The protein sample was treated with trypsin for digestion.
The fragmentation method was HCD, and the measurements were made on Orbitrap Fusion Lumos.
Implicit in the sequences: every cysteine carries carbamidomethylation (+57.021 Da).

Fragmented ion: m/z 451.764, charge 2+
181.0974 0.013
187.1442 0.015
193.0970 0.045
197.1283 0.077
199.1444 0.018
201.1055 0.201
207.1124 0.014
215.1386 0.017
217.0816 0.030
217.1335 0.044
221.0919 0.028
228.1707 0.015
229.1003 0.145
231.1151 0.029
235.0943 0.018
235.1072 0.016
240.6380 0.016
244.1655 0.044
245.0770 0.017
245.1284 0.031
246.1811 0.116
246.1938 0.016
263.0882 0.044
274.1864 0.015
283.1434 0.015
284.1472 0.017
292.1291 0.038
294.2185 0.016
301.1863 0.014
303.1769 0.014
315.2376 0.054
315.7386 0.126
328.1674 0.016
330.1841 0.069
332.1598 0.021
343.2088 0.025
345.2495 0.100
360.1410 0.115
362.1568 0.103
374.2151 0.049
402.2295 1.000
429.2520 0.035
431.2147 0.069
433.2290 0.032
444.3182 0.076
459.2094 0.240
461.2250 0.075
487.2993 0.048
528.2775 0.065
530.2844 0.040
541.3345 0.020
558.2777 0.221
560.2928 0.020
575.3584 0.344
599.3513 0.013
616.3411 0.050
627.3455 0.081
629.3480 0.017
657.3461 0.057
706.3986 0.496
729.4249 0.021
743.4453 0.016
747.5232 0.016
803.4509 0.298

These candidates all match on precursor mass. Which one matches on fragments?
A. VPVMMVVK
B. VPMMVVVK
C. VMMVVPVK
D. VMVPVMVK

B.

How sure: confident, 99%
Peaks accounted for: b2 = 197.1283 | internal VV = 199.1444 | internal PM-CO = 201.1055 | y2-H2O = 228.1707 | internal PM = 229.1003 | internal MV = 231.1151 | internal MM-CO = 235.0943 | y2 = 246.1811 | internal MM = 263.0882 | b3 = 328.1674 | internal MVV = 330.1841 | y3 = 345.2495 | internal PMM = 360.1410 | internal MMV = 362.1568 | y7^2 = 402.2295 | internal MVVV = 429.2520 | a4 = 431.2147 | y4 = 444.3182 | b4 = 459.2094 | internal MMVV = 461.2250 | a5 = 530.2844 | b5 = 558.2777 | y5 = 575.3584 | a6 = 629.3480 | b6 = 657.3461 | y6 = 706.3986 | y7 = 803.4509
Further peaks fit a co-eluting peptide: RLEEVLELAQR (3+, m/z 452.59): y2 = 303.1769 | y3 = 374.2151 | y4 = 487.2993 | b4 = 528.2775 | y5 = 616.3411 | b5 = 627.3455 | y6 = 729.4249